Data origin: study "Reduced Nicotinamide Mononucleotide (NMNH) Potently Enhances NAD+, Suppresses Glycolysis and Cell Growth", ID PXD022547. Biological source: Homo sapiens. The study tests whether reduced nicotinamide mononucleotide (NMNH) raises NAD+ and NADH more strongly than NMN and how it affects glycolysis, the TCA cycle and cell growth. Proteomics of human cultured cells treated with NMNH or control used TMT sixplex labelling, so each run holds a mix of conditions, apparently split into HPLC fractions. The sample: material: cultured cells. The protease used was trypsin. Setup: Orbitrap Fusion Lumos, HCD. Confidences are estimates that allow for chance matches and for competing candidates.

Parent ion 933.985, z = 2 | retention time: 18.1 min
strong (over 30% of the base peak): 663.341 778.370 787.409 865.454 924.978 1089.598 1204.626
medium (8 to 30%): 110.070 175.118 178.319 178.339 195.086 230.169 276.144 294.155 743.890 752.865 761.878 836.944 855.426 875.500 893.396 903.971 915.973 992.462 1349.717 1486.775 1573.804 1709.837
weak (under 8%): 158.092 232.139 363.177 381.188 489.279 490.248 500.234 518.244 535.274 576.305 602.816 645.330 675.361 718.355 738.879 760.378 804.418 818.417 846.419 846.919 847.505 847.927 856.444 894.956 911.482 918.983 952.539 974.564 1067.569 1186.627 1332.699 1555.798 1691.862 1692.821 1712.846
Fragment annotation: y(1) +R 175.118; y(2) +G 232.139; y(5) +GSI 489.279; y(6) +S 576.305; y(7) +S 663.341; y(8) +D 778.370; y(9) +D 893.396; y(10) +V 992.462; y(11) +K[TMT6plex] 1349.717; y(11)^2 675.361; y(12) +H 1486.775; y(12)^2 743.890; y(13) +S 1573.804; y(13)^2 787.409; y(14)^2 +V 836.944; y(15)^2 +G 865.454; b(2) +HG 195.086; b(3) +V 294.155; b(4) +S 381.188; b(5) +H 518.244; b(6) +K[TMT6plex] 875.500; b(7) +V 974.564; b(8) +D 1089.598; b(9) +D 1204.626; b(9)^2 602.816; b(12)^2 +SSG 718.355; b(13)^2 +S 761.878; b(14)^2 +I 818.417; b(15) +G 1692.821; b(15)^2 846.919; y(1)-17 158.092; y(7)-18 645.330; y(11)-17 1332.699; y(13)-18 1555.798; y(15)-17 1712.846; y(15)-18^2 856.444; b(3)-18 276.144; b(4)-18 363.177; b(5)-18 500.234; b(9)-18 1186.627; b(13)-18^2 752.865; a(5) 490.248; a(6) 847.505; prec-18^2 924.978; immonium H 110.070; cleaved tag 230.169
Sequence: HGVSHK[TMT6plex]VDDSSGSIGR (very strong, 99%)
Monoisotopic mass: 1865.9547 Da; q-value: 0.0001; Protein match: Glycine--tRNA ligase (GARS1, P41250); Protein's organism: Homo sapiens; Precursor neutral mass: 1865.955 Da